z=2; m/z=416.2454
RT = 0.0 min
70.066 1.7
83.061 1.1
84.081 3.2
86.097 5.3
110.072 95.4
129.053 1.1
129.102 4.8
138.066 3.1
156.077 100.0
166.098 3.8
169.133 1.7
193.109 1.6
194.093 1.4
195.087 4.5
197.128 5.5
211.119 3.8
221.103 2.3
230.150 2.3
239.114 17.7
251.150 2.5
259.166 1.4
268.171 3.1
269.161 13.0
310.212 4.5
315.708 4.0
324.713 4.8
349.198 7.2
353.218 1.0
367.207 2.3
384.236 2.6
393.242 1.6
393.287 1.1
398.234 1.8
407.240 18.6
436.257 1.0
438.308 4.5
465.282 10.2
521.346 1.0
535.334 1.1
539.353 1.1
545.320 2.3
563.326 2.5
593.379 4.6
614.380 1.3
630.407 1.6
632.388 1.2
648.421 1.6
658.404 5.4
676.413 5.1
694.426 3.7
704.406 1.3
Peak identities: 156.077 -> y1 | 269.161 -> y2 | 465.282 -> y4 | 593.379 -> y5 | 694.426 -> y6 | 239.114 -> b2 | 367.207 -> b3 | 563.326 -> b5 | 676.413 -> b6 | 138.066 -> y1-H2O | 251.150 -> y2-H2O | 221.103 -> b2-H2O | 349.198 -> b3-H2O | 545.320 -> b5-H2O | 658.404 -> b6-H2O | 211.119 -> a2 | 535.334 -> a5 | 648.421 -> a6 | 407.240 -> p-H2O²⁺ | 169.133 -> int(PV-CO) | 197.128 -> int(PV) | 230.150 -> int(TK) | 310.212 -> int(PVI) | 438.308 -> int(KPVI) | 70.066 -> imm(P) | 84.081 -> imm(K-NH3) | 86.097 -> imm(L/I) | 110.072 -> imm(H)
Top candidate: HTKPVIH
P(correct): 95%
Modifications: none; Elemental formula: C38H62N12O9; Monoisotopic mass: 830.4763 Da; Intensity explained: 87%; Protein: PHD finger protein 3 (PHF3, Q92576); Termini: one end was not made by the enzyme; Residues the ladder does not order: P4-V5

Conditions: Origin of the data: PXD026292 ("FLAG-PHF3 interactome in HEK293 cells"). The sample derives from Homo sapiens. Sample details: strain: HEK293T; material: cells (anti-FLAG immunoprecipitate); time: 48 h after transfection; extract: glycine eluate, trypsin digest. The protease used was trypsin. Data were collected with HCD fragmentation on Q Exactive.